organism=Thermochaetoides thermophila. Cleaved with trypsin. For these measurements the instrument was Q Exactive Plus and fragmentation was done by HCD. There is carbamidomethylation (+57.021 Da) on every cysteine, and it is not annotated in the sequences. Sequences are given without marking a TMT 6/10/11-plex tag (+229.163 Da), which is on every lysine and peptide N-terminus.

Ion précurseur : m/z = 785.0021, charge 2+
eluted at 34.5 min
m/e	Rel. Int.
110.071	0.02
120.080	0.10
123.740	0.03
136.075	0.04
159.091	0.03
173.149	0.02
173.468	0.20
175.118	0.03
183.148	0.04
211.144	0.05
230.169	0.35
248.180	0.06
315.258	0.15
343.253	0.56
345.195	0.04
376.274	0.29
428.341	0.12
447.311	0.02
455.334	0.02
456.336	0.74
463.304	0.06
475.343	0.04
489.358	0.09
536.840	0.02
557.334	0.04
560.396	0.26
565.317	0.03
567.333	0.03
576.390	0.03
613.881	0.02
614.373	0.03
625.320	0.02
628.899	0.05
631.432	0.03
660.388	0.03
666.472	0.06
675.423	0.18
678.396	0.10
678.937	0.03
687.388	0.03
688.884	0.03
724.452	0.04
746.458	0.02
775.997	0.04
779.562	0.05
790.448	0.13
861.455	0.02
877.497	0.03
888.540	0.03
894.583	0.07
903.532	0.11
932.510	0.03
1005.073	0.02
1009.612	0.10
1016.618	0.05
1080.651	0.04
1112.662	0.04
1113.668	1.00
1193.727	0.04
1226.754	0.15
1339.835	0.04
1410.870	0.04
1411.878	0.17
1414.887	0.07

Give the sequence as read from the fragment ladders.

For the precursor at m/z 785.0021 in charge state 2+, the neutral mass is 1567.990 Da.

With water plus a proton (19.018) as the starting point, the y ladder from the C-terminus reads:
y1 376.274: +357.256 = K(+229.16)
y2 489.358: +113.084 = L/I
y3 560.396: +71.038 = A
y4 675.423: +115.027 = D
y5 790.448: +115.025 = D
y6 903.532: +113.084 = L/I
y7 1016.618: +113.086 = L/I
y8 1113.668: +97.050 = P
y9 1226.754: +113.086 = L/I
Delta (MH+ - last y): 342.24 = L/I with the terminal +229.16

b series (read from the N-terminus; start 1.007, a proton):
b1 343.253: +342.246 = L/I with the terminal +229.16
b2 456.336: +113.083 = L/I
b4 666.472: +210.136 = possibly L/I + P (order not shown)
b5 779.562: +113.090 = L/I
b6 894.583: +115.021 = D
b7 1009.612: +115.029 = D
b8 1080.651: +71.039 = A
b9 1193.727: +113.076 = L/I
The gap from the last b ion to the whole peptide (MH+, less water) is 357.26, which corresponds to K(+229.16)

The peptide LIPLIDDALK is the match, with a theoretical mass of 1567.995 Da. Note that the steps do not separate L from I.

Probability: 99%
Annotation: 1113.668 (y8); 456.336 (b2); 343.253 (b1); 230.169 (cleaved tag); 376.274 (y1); 560.396 (y3); 675.423 (y4); 315.258 (a1); 1226.754 (y9); 790.448 (y5); 428.341 (a2); 903.532 (y6); 1009.612 (b7); 489.358 (y2); 894.583 (b6); 666.472 (b4); 211.144 (int. IP); 779.562 (b5); 1016.618 (y7); 1193.727 (b9); 183.148 (int. IP-CO); 557.334 (y8++); 1080.651 (b8); 775.997 (p-H2O++); 613.881 (y9++); 625.320 (int. PLIDDA)